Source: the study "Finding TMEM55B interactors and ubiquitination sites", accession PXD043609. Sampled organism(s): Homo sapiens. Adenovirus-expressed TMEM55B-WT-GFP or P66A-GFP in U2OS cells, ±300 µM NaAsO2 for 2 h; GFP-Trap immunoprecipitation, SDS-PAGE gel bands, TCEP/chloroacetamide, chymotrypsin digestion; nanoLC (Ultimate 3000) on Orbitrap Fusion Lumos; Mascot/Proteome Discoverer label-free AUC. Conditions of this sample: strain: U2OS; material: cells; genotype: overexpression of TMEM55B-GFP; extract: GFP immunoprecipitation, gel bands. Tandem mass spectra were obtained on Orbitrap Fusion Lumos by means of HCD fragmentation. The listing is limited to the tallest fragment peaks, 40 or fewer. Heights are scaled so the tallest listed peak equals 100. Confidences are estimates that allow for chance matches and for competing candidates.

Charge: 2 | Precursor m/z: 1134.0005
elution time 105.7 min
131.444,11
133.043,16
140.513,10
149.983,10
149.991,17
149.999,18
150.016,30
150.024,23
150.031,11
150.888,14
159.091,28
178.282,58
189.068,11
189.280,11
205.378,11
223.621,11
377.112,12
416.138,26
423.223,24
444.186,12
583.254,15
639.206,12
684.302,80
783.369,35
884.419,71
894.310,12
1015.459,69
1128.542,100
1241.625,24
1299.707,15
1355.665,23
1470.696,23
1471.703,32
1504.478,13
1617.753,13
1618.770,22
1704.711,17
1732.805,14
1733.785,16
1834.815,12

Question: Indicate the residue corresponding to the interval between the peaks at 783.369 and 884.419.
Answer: That is a gap of 101.050, so it matches threonine (T) (residue mass 101.048).

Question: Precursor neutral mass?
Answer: It comes to 2265.986 Da, via (m/z − 1.00728) × 2.

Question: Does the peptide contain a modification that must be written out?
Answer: Yes, it has carbamidomethylation on C3 and carbamidomethylation on C15.

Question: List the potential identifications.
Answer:
#1 WSC[Carbamidomethyl]TDFDNILMTVTC[Carbamidomethyl]FEK: very high, 99%

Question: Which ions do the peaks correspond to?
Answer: y9 at 1128.542 | y5 at 684.302 | y7 at 884.419 | y8 at 1015.459 | y6 at 783.369 | y12 iso1 at 1471.703 | imm(W) at 159.091 | b3-H2O at 416.138 | y3 at 423.223 | y10 at 1241.625 | y11 at 1355.665 | y12 at 1470.696 | y13 iso1 at 1618.770 | imm(C(cam)) at 133.043 | y4 at 583.254 | y14 at 1732.805 | y13 at 1617.753 | int. C[Carbamidomethyl]TD at 377.112 | b7-H2O at 894.310

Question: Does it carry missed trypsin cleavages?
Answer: Count: 0.